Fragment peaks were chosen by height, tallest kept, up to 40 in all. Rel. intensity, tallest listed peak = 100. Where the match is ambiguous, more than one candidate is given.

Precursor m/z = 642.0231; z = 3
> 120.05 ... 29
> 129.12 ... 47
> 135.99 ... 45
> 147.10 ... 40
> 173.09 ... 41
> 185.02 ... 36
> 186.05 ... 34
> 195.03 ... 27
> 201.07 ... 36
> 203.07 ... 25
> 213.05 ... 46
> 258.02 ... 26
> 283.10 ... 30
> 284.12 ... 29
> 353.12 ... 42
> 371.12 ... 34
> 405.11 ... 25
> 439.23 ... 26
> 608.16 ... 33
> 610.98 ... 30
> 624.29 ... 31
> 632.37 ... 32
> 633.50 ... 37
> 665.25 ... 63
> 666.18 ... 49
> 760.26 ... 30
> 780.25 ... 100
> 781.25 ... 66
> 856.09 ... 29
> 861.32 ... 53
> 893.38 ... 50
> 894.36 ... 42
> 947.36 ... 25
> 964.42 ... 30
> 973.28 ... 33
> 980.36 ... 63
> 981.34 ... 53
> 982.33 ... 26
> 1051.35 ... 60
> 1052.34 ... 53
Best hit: NVVRPVPTTVTVQQEEK
Conf.: 0.99
Also possible: none found
Modifications: none | Calculated monoisotopic mass: 1923.0425 Da | Error: +2.6 ppm | Intensity explained: 27% | Cleavages seen: 8 of 16 | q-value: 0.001 | Precursor neutral mass: 1923.047 Da | Order taken from the database: N1-V2, V3-V6, P7-T9
Assignments:
m/z 129.12: y1-H2O
m/z 147.10: y1
m/z 203.07: y3 2+
m/z 258.02: y2-H2O
m/z 405.11: y3
m/z 632.37: b12 2+
m/z 665.25: b6
m/z 760.26: y6
m/z 856.09: y15 2+
m/z 861.32: y7
m/z 947.36: b9-NH3
m/z 964.42: b9

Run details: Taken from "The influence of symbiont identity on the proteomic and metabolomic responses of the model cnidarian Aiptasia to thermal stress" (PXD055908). Sampled organism(s): Exaiptasia diaphana. Sample conditions: material: host tissue fraction (symbionts removed). Proteolytic enzyme: trypsin. Fragmentation by HCD; spectra measured on Orbitrap Fusion Lumos. The fragment scans are low resolution (about ±0.5 m/z).